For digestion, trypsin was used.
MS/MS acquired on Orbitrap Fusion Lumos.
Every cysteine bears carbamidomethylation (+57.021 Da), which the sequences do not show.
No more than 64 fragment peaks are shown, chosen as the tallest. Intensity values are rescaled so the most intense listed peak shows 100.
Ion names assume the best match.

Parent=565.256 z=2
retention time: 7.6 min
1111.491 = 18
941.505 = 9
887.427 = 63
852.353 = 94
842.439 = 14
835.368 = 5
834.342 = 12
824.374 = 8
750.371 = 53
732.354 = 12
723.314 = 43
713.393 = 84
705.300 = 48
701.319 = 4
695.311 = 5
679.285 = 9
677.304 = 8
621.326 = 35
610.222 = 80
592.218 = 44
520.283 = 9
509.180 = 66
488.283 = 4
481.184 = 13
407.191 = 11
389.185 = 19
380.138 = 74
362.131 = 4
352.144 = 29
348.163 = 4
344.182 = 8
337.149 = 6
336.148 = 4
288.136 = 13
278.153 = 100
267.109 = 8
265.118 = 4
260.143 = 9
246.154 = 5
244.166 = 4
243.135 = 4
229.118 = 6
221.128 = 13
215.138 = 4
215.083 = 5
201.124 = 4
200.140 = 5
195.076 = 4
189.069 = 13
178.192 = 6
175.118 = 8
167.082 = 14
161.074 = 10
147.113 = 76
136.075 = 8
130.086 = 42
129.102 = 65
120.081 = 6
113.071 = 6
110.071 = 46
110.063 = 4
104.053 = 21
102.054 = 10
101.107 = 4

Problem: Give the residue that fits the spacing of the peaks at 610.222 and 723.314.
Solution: They sit 113.092 apart, and that matches leucine or isoleucine (L/I) (residue mass 113.084).

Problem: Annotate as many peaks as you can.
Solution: 147.113 y1 +K, 278.153 y2 +M, 407.191 y3 +E, 520.283 y4 +L, 621.326 y5 +T, 750.371 y6 +E, 887.427 y7 +H, 380.138 b3 +[-17.0265]-QMH, 509.180 b4 +E, 610.222 b5 +T, 723.314 b6 +L, 852.353 b7 +E, 129.102 y1-H2O, 130.086 y1-NH3, 260.143 y2-H2O, 389.185 y3-H2O, 732.354 y6-H2O, 362.131 b3-H2O, 592.218 b5-H2O, 705.300 b6-H2O, 834.342 b7-H2O, 215.083 a2, 352.144 a3, 481.184 a4, 215.138 internal TL, 243.135 internal LE, 267.109 internal HE, 344.182 internal ETL, 101.107 immonium K, 102.054 immonium E, 104.053 immonium M, 110.071 immonium H

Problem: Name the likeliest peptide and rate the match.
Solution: [-17.0265]-QMHETLEMK [99%]

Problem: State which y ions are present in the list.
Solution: y1, y2, y3, y4, y5, y6 and y7.

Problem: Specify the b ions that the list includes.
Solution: b3, b4, b5, b6 and b7.